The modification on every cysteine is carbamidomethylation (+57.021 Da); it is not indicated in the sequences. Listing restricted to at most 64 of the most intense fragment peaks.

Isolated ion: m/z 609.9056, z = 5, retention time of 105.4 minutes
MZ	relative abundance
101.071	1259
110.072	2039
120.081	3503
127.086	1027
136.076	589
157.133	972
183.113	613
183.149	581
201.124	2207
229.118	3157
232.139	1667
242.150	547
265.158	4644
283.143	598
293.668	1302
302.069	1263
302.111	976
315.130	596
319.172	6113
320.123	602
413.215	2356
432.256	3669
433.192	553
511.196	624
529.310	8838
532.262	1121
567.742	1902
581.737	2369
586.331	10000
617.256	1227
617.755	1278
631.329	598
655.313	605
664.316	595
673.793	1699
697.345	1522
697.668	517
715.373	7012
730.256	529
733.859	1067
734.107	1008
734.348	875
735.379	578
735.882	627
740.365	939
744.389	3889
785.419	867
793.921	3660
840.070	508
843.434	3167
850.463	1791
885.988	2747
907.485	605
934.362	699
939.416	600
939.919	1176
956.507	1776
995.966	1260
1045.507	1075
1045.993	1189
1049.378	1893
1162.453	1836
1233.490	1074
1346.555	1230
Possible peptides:
#1 IDM(+15.99)GCHIDGFIALVGHTHVLQEGPLSGR 99%
Mods: oxidation on M3
Formula: C132H209N39O40S2
Theoretical neutral mass: 3044.4960 Da
Error: -1.5 ppm
Intensity explained: 77%
Bonds covered: 16 of 27
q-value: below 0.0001
Protein: ERBB-3 BINDING PROTEIN 1 (EBP1, Q96327)
Residues: 110-137
Species: Arabidopsis thaliana
Order taken from the database: I1-D2, M3-H6, I7-F10, G15-H18, G27-R28
Fragment annotation:
Q immonium	101.071
H immonium	110.072
F immonium	120.081
a(2)+	201.124
b(2)+	229.118
y(2)+	232.139
internal LQ	242.150
y(5)++	265.158
y(6)++	293.668
internal QEG	315.130
y(3)+	319.172
internal DGF	320.123
y(8)-H2O++	413.215
y(4)+	432.256
internal GHTH	433.192
y(5)+	529.310
b(10)++	581.737
y(6)+	586.331
b(18)+++	664.316
b(12)++	673.793
b(19)+++	697.345
y(7)+	715.373
b(6)+	730.256
y(14)-H2O++	735.379
y(14)-NH3++	735.882
y(14)++	744.389
y(15)-NH3++	785.419
y(15)++	793.921
y(8)+	843.434
y(16)++	850.463
y(17)++	885.988
y(9)+	956.507
b(18)++	995.966
b(19)++	1045.507
b(10)+	1162.453

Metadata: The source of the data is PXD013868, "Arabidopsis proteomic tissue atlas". Species: Arabidopsis thaliana. Recorded for this sample: strain: Columbia-0; genotype: wild type. Proteins were cut into peptides with trypsin. Acquisition: HCD on Q Exactive HF.